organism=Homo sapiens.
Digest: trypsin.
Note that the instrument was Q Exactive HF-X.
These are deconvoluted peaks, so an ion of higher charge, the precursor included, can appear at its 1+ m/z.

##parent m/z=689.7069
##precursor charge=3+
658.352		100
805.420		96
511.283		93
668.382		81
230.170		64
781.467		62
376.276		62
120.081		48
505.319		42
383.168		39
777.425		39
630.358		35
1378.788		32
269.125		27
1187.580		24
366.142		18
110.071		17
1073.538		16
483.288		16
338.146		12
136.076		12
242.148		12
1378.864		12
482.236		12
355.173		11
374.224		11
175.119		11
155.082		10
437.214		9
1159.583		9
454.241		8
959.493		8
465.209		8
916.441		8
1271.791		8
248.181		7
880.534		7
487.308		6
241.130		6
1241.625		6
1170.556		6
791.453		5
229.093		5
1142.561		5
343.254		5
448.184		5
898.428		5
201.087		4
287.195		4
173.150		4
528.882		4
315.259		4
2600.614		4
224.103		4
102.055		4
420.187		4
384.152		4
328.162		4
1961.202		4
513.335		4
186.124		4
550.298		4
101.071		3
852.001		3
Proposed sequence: [+229.1629]-GSHFFPGNNVIYEK[+229.1629]
Match confidence: firm
Molecular formula: C91[13C]8H145N21[15N]2O25
Backbone bonds with an ion: 12 of 13
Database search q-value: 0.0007
From protein: Protein POF1B (POF1B, Q8WVV4)
Location: 155-168
Organism: Homo sapiens
Stretches of unproven order: P6-G7
Annotation: 658.352 b4; 805.420 b5; 511.283 b3; 668.382 y3; 230.170 whole tag; 781.467 y4; 376.276 y1; 120.081 immonium F; 505.319 y2; 383.168 internal PGNN; 777.425 a5; 630.358 a4; 269.125 internal PGN; 1187.580 b9; 110.071 immonium H; 1073.538 b8; 483.288 a3; 136.076 immonium Y; 482.236 internal PGNNV; 374.224 b2; 155.082 internal PG; 1159.583 a9; 959.493 b7; 880.534 y5; 487.308 y2-H2O; 1170.556 b9-NH3; 229.093 internal NN; 287.195 b1; 102.055 immonium E; 328.162 internal NNV